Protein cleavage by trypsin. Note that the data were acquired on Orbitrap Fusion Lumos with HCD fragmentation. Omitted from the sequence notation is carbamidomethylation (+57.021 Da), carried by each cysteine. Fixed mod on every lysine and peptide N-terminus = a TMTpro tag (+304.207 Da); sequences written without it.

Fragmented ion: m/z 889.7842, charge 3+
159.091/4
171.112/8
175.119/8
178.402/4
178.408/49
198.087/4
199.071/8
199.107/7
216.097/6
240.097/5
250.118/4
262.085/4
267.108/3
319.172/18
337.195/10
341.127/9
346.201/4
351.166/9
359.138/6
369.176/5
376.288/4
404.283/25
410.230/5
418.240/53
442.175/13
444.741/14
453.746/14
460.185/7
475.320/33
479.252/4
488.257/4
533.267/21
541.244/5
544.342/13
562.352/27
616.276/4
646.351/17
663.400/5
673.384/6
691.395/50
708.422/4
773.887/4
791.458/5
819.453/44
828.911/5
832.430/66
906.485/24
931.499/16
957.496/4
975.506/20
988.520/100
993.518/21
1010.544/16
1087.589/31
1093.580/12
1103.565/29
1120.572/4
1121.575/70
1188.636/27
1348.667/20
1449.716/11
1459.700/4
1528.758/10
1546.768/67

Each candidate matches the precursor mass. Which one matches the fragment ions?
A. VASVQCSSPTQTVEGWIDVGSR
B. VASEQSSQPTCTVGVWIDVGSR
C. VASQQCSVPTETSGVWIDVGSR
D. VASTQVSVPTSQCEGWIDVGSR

Option: B; peptide: VASEQSSQPTCTVGVWIDVGSR.

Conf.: 0.99
Fragment matches:
y(9)	988.520
b(8)	1121.575
y(14)	1546.768
y(7)	832.430
y(4)	418.240
b(4)	691.395
b(5)	819.453
b(2)	475.320
y(10)	1087.589
b(8)-H2O	1103.565
y(11)	1188.636
b(3)	562.352
b(1)	404.283
b(6)	906.485
b(7)	993.518
y(5)	533.267
y(12)	1348.667
b(7)-H2O	975.506
y(3)	319.172
y(6)	646.351
y(8)	931.499
b(3)-H2O	544.342
a(8)	1093.580
y(13)	1449.716
y(14)-H2O	1528.758
internal PTC-H2O	341.127
internal PT-CO	171.112
y(1)	175.119
internal PTCT	460.185
internal PT	199.107
internal PTC	359.138
internal QS	216.097
b(4)-H2O	673.384
y(15)-H2O²⁺	828.911
a(5)	791.458
a(4)	663.400
internal PTCTVG	616.276
y(14)²⁺	773.887
internal QS-H2O	198.087
Imm-W	159.091
a(1)	376.288
internal TC	262.085